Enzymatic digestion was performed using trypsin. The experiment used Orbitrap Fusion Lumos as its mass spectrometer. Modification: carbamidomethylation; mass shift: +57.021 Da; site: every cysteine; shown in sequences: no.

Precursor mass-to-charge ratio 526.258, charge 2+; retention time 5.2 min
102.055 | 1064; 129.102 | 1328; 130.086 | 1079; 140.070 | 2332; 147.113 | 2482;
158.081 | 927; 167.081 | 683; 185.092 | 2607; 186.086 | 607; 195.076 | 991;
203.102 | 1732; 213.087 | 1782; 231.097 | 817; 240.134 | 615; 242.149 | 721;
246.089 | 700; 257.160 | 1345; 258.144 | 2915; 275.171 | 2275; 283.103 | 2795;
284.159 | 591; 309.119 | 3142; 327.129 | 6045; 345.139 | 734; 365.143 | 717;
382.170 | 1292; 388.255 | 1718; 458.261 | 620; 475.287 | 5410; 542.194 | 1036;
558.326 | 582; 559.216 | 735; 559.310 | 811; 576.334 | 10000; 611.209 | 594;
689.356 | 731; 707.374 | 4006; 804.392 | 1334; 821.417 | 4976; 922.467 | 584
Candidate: ETNMTSLQK [almost certain, 99%]
PTMs: none
Chemical formula: C42H74N12O17S
Monoisotopic mass: 1050.5016 Da
Share of listed intensity explained: 74%
Observed mass: 1050.501 Da
Order not shown by the fragments: none
Ion assignments: 102.055 a1; 129.102 y1-18; 130.086 y1-17; 147.113 y1; 203.102 a2; 213.087 b2-18; 231.097 b2; 242.149 internal-LQ; 246.089 internal-NM; 257.160 y2-18; 258.144 y2-17; 275.171 y2; 327.129 b3-18; 345.139 b3; 388.255 y3; 458.261 y4-17; 475.287 y4; 558.326 y5-18; 559.216 b5-18; 559.310 y5-17; 576.334 y5; 707.374 y6; 804.392 y7-17; 821.417 y7; 922.467 y8